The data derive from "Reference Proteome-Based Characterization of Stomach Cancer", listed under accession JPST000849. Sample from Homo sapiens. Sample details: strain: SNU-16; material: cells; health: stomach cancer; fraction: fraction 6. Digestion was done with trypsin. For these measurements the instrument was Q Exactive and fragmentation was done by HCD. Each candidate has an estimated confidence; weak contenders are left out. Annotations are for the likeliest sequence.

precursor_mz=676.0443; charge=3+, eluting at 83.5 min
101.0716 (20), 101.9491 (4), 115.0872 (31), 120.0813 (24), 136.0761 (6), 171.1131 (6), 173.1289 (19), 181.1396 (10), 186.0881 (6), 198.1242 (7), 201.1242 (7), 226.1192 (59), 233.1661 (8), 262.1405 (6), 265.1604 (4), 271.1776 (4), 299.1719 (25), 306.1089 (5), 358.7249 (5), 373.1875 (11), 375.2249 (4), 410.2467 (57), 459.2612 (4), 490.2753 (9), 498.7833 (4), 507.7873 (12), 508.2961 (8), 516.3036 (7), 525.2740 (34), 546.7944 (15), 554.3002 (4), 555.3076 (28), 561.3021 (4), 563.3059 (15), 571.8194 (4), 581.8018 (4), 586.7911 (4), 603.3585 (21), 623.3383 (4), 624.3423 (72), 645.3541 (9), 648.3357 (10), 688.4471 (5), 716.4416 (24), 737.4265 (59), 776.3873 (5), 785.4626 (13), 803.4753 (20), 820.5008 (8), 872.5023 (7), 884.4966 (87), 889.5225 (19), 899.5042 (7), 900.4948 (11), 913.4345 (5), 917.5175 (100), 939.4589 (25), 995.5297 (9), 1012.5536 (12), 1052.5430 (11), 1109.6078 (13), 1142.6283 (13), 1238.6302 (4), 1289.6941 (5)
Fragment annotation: 181.14 y1 +R[Label:13C(6)], 410.25 y4 +GAT, 525.27 y5 +D, 624.34 y6 +V, 737.43 y7 +I, 884.50 y8 +F, 1012.55 y9 +Q, 1109.61 y10 +P, 555.31 y10(2+), 490.28 b4, 603.36 b5 +L, 716.44 b6 +L, 358.72 b6(2+), 803.48 b7 +S, 917.52 b8 +N, 459.26 b8(2+), 507.79 b9(2+) +P, 1142.63 b10 +Q, 571.82 b10(2+), 1289.69 b11 +F, 645.35 b11(2+), 265.16 y2-NH3, 995.53 y9-NH3, 546.79 y10-NH3(2+), 785.46 b7-H2O, 899.50 b8-H2O, 900.49 b8-NH3, 498.78 b9-H2O(2+), 563.31 b10-NH3(2+), 688.45 a6, 889.52 a8, 173.13 internal LS-CO, 198.12 internal PQ-CO, 201.12 internal LS, 226.12 internal PQ, 373.19 internal PQF, 101.07 imm(Q), 120.08 imm(F)
ID: R[Label:13C(6)]PTELLSNPQFIVDGATR[Label:13C(6)] (firm)
Modifications: a heavy SILAC label on R1 and a heavy SILAC label on R18 | Formula: C76[13C]12H144N26O28 | Error: +3.2 ppm | Share of listed intensity explained: 80% | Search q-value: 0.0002 | Source protein: Calpain-1 catalytic subunit (CAPN1, P07384) | Residues: 87-104 | Stretches of unproven order: R1-E4, G15-T17